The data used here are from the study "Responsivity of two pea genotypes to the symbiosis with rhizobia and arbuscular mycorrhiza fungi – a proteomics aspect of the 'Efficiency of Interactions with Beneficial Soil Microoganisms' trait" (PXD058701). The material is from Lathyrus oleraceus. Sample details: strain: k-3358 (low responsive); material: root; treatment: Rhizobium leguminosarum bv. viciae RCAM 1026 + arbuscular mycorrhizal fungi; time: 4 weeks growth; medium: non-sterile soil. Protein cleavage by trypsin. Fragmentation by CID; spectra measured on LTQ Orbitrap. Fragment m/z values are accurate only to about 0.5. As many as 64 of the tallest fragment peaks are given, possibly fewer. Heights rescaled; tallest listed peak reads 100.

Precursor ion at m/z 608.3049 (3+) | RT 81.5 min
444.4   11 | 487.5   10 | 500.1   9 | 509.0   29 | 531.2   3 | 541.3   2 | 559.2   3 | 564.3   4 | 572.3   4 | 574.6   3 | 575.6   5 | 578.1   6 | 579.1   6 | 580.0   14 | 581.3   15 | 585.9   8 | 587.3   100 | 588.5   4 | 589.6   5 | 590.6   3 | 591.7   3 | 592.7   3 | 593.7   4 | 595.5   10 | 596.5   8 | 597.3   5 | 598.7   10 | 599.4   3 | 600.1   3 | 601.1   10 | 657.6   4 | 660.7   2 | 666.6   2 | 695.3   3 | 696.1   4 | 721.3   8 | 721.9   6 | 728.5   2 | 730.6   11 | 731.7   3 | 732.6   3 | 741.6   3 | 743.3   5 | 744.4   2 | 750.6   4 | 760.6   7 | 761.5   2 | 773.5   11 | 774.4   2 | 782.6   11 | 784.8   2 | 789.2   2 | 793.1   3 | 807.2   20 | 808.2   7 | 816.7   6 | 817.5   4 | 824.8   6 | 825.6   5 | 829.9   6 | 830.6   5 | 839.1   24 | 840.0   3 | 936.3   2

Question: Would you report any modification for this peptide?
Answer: Reportable modification: yes; oxidation on M1.

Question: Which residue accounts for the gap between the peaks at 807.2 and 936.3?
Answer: Between the peaks lies a gap of 129.1, matching glutamate (E), for which the residue mass is 129.0.

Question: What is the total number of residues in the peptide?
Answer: Peptide length = 16 residues.

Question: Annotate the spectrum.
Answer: [(444.4, "y8 2+"), (487.5, "y13 3+"), (509.0, "y9 2+"), (730.6, "y13 2+"), (773.5, "b14-H2O 2+"), (782.6, "b14 2+"), (807.2, "b7"), (808.2, "b7 isotope"), (839.1, "b15 2+"), (936.3, "b8")]

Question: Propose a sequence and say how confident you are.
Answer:
#1 M[+15.9949]TDTRADEAERGITIK	confident, 98%

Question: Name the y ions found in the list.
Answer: y8, y9 and y13.